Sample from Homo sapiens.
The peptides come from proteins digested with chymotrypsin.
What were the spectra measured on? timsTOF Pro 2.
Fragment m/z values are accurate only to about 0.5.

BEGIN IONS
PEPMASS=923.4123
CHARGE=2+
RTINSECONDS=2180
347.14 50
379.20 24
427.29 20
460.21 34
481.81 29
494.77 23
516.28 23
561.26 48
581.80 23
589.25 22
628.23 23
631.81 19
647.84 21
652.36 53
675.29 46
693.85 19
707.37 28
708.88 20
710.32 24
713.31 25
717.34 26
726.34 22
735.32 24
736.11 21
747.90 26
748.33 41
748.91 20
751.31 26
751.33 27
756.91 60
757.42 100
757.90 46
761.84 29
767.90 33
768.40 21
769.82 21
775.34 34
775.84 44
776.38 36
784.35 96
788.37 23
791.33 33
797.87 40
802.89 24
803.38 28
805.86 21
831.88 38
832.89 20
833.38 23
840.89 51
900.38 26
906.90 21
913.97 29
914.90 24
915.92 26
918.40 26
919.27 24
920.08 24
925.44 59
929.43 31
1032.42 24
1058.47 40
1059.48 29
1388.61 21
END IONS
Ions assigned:
929.43 → y_7
1058.47 → y_8 +E
693.85 → y_11(2+) +TNL
347.14 → b_3 +NCE
460.21 → b_4 +I
561.26 → b_5 +T
675.29 → b_6 +N
788.37 → b_7 +L
1032.42 → b_9 +ED
784.35 → b_13(2+)
840.89 → b_14(2+) +I
900.38 → b_8-NH3
1059.48 → y_8 M+1
Top hit: NCEITNLEDYRESIF, secure
Elemental formula: C79H120N20O29S; Monoisotopic mass: 1844.8251 Da; Mass error: -8.1 ppm; Matched intensity: 25%; Bonds covered: 9 of 14; Protein: Acidic leucine-rich nuclear phosphoprotein 32 family member E (ANP32E, Q9BTT0); Species: Homo sapiens; Precursor neutral mass: 1844.810 Da; Order taken from the database: N1-E3, Y10-S13